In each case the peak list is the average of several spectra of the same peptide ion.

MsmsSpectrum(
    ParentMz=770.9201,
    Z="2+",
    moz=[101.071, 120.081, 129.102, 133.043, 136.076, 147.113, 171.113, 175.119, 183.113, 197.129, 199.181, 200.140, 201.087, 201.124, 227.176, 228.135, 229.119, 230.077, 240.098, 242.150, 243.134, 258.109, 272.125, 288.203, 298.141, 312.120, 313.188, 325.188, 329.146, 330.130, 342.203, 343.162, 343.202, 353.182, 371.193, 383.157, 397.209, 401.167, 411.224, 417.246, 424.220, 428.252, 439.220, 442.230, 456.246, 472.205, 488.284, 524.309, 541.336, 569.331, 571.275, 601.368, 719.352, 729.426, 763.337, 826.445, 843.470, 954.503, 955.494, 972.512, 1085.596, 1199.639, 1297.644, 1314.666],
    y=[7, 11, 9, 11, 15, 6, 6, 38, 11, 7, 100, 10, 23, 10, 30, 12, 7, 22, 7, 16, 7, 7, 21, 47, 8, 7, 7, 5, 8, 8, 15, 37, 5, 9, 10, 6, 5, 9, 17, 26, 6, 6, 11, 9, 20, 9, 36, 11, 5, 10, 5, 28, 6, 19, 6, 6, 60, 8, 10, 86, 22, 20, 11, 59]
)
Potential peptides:
1) LIDNLENQLAEIR 99%
Modified residues: none; Calculated monoisotopic mass: 1539.8257 Da; Explained intensity: 78%; Backbone bonds with an ion: 11 of 12; Source protein: Keratin, type I cytoskeletal 40 (KRT40, Q6A162); Order not fixed by the main ion series: none
Annotated peaks: Q immonium 101.07 | y1 175.12 | a2 199.18 | int. NL-CO 200.14 | int. AE 201.09 | int. ID-CO 201.12 | b2 227.18 | int. NL 228.14 | int. ID 229.12 | int. DN 230.08 | int. QL 242.15 | int. LE 243.13 | y2 288.20 | int. QLA 313.19 | b3 342.20 | int. IDN 343.16 | b3 iso1 343.20 | y3 417.25 | a4 428.25 | b4-NH3 439.22 | int. QLAE 442.23 | b4 456.25 | int. DNLE 472.21 | y4 488.28 | a5 541.34 | b5 569.33 | y5 601.37 | y6 729.43 | y7-NH3 826.45 | y7 843.47 | y8-H2O 954.50 | y8-NH3 955.49 | y8 972.51 | y9 1085.60 | y10 1199.64 | y11-NH3 1297.64 | y11 1314.67

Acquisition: The biological source of the sample is Homo sapiens. Precursor fragmentation: HCD.